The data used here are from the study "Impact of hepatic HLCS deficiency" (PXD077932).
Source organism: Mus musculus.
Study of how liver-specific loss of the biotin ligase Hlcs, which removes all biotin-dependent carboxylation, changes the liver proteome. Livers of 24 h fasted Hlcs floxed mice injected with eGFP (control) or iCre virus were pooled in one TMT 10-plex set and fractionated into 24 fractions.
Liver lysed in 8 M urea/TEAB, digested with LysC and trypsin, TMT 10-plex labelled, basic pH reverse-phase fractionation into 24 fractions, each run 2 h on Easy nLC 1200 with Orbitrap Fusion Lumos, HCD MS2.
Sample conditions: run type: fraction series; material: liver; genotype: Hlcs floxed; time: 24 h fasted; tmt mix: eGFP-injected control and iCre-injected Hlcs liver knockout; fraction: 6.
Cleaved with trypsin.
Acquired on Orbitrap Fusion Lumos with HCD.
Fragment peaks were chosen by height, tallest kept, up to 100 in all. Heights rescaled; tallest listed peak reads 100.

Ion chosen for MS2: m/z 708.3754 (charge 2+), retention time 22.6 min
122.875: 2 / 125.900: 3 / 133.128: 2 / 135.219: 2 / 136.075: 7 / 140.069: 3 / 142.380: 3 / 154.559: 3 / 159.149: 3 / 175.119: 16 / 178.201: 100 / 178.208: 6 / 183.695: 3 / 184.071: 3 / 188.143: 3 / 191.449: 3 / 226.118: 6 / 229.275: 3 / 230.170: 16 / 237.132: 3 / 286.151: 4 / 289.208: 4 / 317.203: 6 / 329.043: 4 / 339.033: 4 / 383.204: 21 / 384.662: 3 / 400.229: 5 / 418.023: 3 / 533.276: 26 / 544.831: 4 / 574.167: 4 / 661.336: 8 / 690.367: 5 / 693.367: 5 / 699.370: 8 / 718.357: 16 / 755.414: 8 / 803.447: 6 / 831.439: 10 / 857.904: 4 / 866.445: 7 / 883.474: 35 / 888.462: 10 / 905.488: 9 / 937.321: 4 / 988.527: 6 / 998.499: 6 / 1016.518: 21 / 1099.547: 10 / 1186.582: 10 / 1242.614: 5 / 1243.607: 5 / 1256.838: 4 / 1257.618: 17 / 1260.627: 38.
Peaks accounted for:
m/z 175.12: y1 +R
m/z 400.23: y3 +PQ
m/z 755.41: y7
m/z 883.47: y8 +Q
m/z 998.50: y9 +D
m/z 1099.55: y10 +T
m/z 317.20: b1 +(+229.16)-S
m/z 533.28: b3 +TD
m/z 661.34: b4 +Q
m/z 718.36: b5 +G
m/z 831.44: b6 +L
m/z 888.46: b7 +G
m/z 1016.52: b8 +Q
m/z 286.15: y2-NH3
m/z 383.20: y3-NH3
m/z 866.45: y8-NH3
m/z 289.21: a1
m/z 803.45: a6
m/z 988.53: a8
m/z 699.37: parent-H2O²⁺
m/z 226.12: int QP
m/z 230.17: tag ion
Likeliest peptide: (+229.16)-STDQGLGQPQR
Probability: 99%
Mass error: -0.4 ppm
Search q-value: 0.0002
Protein: Transforming growth factor beta receptor type 3 (Tgfbr3, O88393)
Position in protein: 73-83
Species: Mus musculus